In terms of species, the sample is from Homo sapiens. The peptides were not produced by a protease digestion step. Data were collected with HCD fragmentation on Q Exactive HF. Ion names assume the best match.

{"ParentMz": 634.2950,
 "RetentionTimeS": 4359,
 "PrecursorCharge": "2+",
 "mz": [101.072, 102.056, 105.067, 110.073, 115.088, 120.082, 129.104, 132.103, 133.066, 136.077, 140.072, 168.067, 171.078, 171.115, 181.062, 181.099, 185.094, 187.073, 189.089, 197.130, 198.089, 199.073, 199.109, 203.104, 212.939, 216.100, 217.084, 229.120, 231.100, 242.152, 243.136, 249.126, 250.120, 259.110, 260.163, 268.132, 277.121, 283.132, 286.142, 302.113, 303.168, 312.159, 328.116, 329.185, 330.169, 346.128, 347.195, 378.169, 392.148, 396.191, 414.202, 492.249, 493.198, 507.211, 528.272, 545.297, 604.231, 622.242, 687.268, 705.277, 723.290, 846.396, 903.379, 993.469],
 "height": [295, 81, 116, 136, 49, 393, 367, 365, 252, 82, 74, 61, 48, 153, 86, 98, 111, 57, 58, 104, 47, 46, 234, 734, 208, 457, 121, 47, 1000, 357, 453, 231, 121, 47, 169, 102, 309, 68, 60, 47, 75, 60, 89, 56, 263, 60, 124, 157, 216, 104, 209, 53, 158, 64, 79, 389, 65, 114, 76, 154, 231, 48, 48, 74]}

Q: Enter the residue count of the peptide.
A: Its length is 11 residues.

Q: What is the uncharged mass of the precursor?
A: With 1.00728 as the proton mass, (m/z − 1.00728) × 2 = 1266.575 Da.

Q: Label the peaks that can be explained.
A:
231.10,b2
203.10,a2
216.10,internal SQ
243.14,y2-NH3
120.08,Imm-F
545.30,y5
132.10,y1
242.15,y2-H2O
277.12,internal EF
101.07,Imm-Q
330.17,y3-NH3
199.11,internal TP
249.13,internal EF-CO
723.29,b6
392.15,internal FED
414.20,internal PTSQ
260.16,y2
493.20,internal FEDT
378.17,b3
705.28,b6-H2O
171.12,internal TP-CO
347.20,y3
217.08,internal DT
622.24,b5
268.13,internal PTS-H2O
181.10,internal TP-H2O
328.12,internal EDT-H2O
102.06,Imm-E
528.27,y5-NH3
604.23,b5-H2O
507.21,b4
286.14,internal PTS
346.13,internal EDT
189.09,internal TS
329.19,y3-H2O
903.38,b8-H2O
171.08,internal TS-H2O
198.09,internal SQ-H2O
259.11,internal EF-H2O
199.07,internal DT-H2O

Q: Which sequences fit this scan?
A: TEFEDTPTSQL
Est. probability: 99%
Alternative assignments: none in contention

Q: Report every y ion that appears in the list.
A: y1, y2, y3 and y5.

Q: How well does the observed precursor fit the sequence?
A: The calculated m/z is 634.2881, so the error is +10.9 ppm.